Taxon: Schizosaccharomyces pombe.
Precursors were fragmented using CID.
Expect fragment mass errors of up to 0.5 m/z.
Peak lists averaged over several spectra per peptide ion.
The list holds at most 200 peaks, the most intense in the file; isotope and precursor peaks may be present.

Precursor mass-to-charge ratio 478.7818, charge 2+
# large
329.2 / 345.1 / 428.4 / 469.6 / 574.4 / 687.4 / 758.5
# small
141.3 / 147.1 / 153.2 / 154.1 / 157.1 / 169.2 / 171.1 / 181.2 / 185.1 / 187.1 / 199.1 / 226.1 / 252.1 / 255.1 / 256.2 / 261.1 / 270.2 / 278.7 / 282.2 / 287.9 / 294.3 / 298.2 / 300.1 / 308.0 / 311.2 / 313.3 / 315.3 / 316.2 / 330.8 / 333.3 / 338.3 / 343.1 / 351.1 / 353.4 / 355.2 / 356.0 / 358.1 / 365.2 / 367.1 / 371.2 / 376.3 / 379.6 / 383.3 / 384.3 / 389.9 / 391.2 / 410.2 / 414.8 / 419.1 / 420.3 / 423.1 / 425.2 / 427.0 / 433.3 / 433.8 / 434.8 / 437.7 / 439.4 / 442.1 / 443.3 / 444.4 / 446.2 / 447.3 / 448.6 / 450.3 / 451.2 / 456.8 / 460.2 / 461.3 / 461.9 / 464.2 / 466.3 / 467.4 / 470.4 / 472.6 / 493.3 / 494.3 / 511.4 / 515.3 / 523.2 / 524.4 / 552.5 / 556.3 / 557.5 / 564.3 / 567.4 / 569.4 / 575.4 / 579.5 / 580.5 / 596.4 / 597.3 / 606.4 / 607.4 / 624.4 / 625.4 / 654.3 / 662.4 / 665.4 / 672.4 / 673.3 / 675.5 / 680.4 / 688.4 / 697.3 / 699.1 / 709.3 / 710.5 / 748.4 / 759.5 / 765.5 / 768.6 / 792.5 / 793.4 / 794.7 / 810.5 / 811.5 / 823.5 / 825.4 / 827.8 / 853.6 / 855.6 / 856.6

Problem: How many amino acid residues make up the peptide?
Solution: Number of residues: 8.

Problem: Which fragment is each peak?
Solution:
  147.1 y1 +K
  333.3 y2 +W
  446.2 y3 +I
  574.4 y4 +Q
  687.4 y5 +I
  758.5 y6 +A
  855.6 y7 +P
  428.4 y7²⁺
  199.1 b2 +TP
  270.2 b3 +A
  383.3 b4 +I
  511.4 b5 +Q
  624.4 b6 +I
  810.5 b7 +W
  181.2 b2-H2O
  252.1 b3-H2O
  493.3 b5-H2O
  606.4 b6-H2O
  792.5 b7-H2O
  171.1 a2
  469.6 p-H2O²⁺
  384.3 b4+i
  575.4 y4+i
  625.4 b6+i
  688.4 y5+i
  759.5 y6+i
  811.5 b7+i
  856.6 y7+i

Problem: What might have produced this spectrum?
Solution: {"TPAIQIWK": "99%"}